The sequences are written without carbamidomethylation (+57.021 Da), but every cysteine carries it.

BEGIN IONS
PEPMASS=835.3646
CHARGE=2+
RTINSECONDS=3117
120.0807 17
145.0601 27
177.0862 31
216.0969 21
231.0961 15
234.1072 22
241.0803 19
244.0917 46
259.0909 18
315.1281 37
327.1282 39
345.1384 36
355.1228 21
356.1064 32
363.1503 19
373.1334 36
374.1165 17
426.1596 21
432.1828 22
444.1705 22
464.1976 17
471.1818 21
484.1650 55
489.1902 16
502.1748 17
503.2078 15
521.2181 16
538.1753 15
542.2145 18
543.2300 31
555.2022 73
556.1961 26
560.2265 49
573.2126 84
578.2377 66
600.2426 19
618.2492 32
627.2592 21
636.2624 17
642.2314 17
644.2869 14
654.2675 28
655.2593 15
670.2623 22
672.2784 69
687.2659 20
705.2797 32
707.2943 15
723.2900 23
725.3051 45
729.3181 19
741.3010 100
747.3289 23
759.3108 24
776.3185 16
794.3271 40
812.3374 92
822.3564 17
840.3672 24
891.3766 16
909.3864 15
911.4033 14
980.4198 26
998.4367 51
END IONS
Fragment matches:
y2 +SA 177.0862
y3 +G 234.1072
y4 +E 363.1503
y5 +T 464.1976
y6 +G 521.2181
y7 +G 578.2377
y8 +F 725.3051
y9 +S 812.3374
y10 +V 911.4033
y11 +S 998.4367
b2 +EE 259.0909
b3 +D 374.1165
b4 +Q 502.1748
b5 +A 573.2126
b6 +V 672.2784
b7 +S 759.3108
y3-H2O 216.0969
y4-H2O 345.1384
y6-H2O 503.2078
y7-H2O 560.2265
y8-H2O 707.2943
y9-H2O 794.3271
y11-H2O 980.4198
b2-H2O 241.0803
b3-H2O 356.1064
b4-H2O 484.1650
b5-H2O 555.2022
b6-H2O 654.2675
b6-NH3 655.2593
b7-H2O 741.3010
b8-H2O 840.3672
a2 231.0961
a6 644.2869
int. GS 145.0601
int. DQ 244.0917
int. DQA 315.1281
int. EDQ-H2O 355.1228
int. EDQ 373.1334
int. EDQA 444.1705
imm. F 120.0807
Peptide call: EEDQAVSVSFGGTEGSA
Assignment confidence: confident, 99%
Could also be: -
Theoretical neutral mass: 1668.7115 Da
Share of listed intensity explained: 73%
Bonds covered: 14 of 16
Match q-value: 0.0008
Order not fixed by the main ion series: S16-A17

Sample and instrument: Sample organism: Mus musculus. Enzyme: none (no digestion step). The spectra were recorded on Q Exactive.